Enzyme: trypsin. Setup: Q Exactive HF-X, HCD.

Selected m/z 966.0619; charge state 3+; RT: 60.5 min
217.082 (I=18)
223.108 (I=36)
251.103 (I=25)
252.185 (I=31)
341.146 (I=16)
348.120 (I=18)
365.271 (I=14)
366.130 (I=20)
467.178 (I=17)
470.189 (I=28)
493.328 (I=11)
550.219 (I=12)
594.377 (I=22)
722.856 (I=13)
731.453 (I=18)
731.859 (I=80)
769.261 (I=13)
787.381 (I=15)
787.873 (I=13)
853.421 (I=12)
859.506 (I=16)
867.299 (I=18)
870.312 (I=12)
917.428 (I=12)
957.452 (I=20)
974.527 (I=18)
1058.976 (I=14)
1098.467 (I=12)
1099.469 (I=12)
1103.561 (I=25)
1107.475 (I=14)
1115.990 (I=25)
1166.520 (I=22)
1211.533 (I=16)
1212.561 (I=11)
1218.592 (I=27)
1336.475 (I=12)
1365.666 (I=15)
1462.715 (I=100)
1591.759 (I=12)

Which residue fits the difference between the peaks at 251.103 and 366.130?
The residue mass of aspartate (D) is 115.027, which matches the gap of 115.027.

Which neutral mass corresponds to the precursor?
2895.164 Da, calculated as (m/z − 1.00728) × 3.

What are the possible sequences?
YSDTTDS(+79.97)DPENEPFDEDQHTQITK(+4.03)
How sure: secure
Runners-up: nothing close

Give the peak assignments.
252.19 is y2, 365.27 is y3, 493.33 is y4, 594.38 is y5, 974.53 is y8, 1103.56 is y9, 1218.59 is y10, 1365.67 is y11, 1462.72 is y12, 731.86 is y12++, 1591.76 is y13, 1107.48 is y18++, 251.10 is b2, 366.13 is b3, 467.18 is b4, 722.86 is y12-H2O++, 787.38 is y13-H2O++, 787.87 is y13-NH3++, 957.45 is y16-H2O++, 1098.47 is y18-H2O++, 1115.99 is y19-H3PO4++, 1166.52 is y20-H3PO4++, 348.12 is b3-H2O, 550.22 is b5-H2O, 867.30 is b8-H3PO4, 1336.48 is b12-H3PO4, 223.11 is a2, 217.08 is internal DT, 341.15 is internal PEN, 470.19 is internal PENE

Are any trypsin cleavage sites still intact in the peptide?
The peptide contains none.